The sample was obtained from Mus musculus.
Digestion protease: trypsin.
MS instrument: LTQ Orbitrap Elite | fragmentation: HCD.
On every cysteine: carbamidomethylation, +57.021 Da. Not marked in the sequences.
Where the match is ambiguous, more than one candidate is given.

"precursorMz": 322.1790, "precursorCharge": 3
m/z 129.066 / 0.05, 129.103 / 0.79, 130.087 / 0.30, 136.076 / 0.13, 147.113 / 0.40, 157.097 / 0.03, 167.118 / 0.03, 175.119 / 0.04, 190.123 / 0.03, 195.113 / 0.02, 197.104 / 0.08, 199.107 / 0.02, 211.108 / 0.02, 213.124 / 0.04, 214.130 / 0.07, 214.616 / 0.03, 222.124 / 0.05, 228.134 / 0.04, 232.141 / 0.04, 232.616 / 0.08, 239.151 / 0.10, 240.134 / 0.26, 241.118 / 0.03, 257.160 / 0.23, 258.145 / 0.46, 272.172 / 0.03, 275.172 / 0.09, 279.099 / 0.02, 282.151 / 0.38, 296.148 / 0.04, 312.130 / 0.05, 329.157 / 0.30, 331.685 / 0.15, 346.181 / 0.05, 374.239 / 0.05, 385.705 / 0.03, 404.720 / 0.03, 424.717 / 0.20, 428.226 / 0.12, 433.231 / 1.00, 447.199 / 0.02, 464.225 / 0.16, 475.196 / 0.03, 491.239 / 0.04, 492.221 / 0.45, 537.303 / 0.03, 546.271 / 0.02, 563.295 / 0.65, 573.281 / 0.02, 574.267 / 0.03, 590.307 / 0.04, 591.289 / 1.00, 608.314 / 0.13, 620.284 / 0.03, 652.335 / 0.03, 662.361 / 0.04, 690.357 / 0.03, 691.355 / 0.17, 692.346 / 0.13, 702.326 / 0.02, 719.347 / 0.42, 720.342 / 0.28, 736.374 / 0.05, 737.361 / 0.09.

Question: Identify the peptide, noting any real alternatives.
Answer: {"VGRDYVQK": 0.99}

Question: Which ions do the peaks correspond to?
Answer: a_2+ (129.103), y_1-NH3+ (130.087), imm Y (136.076), y_1+ (147.113), b_2+ (157.097), internal GR (214.130), b_4++ (214.616), internal VQ (228.134), y_2-H2O+ (257.160), y_2-NH3+ (258.145), y_2+ (275.172), internal DY (279.099), b_5++ (296.148), internal GRD (329.157), y_3+ (374.239), y_6++ (404.720), y_7-NH3++ (424.717), b_4+ (428.226), y_7++ (433.231), internal GRDY (492.221), y_4+ (537.303), a_5+ (563.295), b_5-H2O+ (573.281), b_5-NH3+ (574.267), b_5+ (591.289), y_5+ (652.335), a_6+ (662.361), b_6+ (690.357)

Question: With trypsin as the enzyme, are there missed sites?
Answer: 1 skipped, after R3.

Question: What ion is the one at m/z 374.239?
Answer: The m/z 374.239 peak is y_3+, meaning the last 3 residues (VQK), charge 1+.

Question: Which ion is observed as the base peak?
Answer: You are looking at y_7++ at m/z 433.231, which corresponds to the last 7 residues (GRDYVQK), charge 2+.